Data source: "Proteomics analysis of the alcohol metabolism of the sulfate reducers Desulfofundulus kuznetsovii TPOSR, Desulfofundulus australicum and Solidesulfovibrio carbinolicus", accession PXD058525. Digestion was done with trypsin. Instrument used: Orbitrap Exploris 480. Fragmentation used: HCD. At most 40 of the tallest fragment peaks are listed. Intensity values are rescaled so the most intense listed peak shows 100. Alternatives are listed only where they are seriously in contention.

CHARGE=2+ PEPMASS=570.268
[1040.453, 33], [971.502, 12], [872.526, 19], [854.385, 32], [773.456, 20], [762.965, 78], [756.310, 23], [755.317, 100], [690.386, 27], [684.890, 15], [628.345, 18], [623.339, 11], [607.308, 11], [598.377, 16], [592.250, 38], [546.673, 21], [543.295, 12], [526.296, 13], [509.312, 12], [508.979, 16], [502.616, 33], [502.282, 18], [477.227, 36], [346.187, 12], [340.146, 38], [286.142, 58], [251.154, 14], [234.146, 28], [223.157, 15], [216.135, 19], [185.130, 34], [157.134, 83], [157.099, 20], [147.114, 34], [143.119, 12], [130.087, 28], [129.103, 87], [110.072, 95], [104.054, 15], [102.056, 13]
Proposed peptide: VGEVYN[Deamidated]MGGGR
ID confidence: confident
Modified residues: deamidation on N6
Observed mass: 1138.521 Da
Identified fragments: 346.187 (y4) | 477.227 (y5) | 592.250 (y6) | 755.317 (y7) | 854.385 (y8) | 1040.453 (y10) | 157.099 (b2) | 286.142 (b3) | 129.103 (a2) | 102.056 (imm(E)) | 104.054 (imm(M))